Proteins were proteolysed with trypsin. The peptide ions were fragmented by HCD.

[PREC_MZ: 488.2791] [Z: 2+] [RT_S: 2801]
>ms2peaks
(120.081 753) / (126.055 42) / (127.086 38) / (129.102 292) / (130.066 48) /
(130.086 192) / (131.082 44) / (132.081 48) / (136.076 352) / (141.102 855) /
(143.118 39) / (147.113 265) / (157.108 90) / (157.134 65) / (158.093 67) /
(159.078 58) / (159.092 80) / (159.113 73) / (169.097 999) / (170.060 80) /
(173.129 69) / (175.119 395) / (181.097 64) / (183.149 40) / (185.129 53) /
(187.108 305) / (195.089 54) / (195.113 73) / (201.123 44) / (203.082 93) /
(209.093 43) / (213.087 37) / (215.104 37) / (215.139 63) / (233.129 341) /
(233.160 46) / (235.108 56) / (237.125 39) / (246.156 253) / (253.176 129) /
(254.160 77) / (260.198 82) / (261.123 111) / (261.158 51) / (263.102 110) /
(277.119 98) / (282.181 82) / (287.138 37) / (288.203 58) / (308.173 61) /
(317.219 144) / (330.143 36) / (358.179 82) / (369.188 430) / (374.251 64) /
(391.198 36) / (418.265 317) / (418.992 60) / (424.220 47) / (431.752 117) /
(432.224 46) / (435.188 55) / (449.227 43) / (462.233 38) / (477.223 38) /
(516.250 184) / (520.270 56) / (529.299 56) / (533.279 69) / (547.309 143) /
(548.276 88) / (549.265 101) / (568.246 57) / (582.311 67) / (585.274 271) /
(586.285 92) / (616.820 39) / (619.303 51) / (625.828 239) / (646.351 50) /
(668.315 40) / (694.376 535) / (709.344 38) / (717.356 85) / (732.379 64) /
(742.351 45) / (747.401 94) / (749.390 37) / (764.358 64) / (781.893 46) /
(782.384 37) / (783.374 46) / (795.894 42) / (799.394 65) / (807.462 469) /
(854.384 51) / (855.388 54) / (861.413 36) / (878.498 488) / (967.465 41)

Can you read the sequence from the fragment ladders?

Precursor m/z 488.2791 at 2+ works out to 974.544 Da neutral mass.

y fragments, read from the C-terminus, starting with one water and one proton (19.018):
y1 147.113: +128.095 = K
y2 260.198: +113.085 = L/I
y3 317.219: +57.021 = G
y4 418.265: +101.046 = T
y5 547.309: +129.044 = E
y6 694.376: +147.067 = F
y7 807.462: +113.086 = L/I
y8 878.498: +71.036 = A
Delta mass, final y ion to intact peptide (MH+): 97.05 = P

b series, read from the N-terminus, beginning at a proton (1.007):
b2 169.097: +168.090 = a mass that would fit A + P
b3 282.181: +113.084 = L/I

Matched to PAIFETGIK, 974.544 Da calc. Telling L from I takes more than these masses.

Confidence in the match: high
Marked peaks:
120.081	imm F
129.102	y1-H2O
130.086	y1-NH3
131.082	TG-CO internal
141.102	a2
147.113	y1
157.134	AI-CO internal
159.078	TG internal
169.097	b2
185.129	AI internal
201.123	y4-NH3^2
260.198	y2
261.158	IF internal
277.119	FE internal
282.181	b3
317.219	y3
418.265	y4
435.188	FETG internal
529.299	y5-H2O
547.309	y5
694.376	y6
807.462	y7
878.498	y8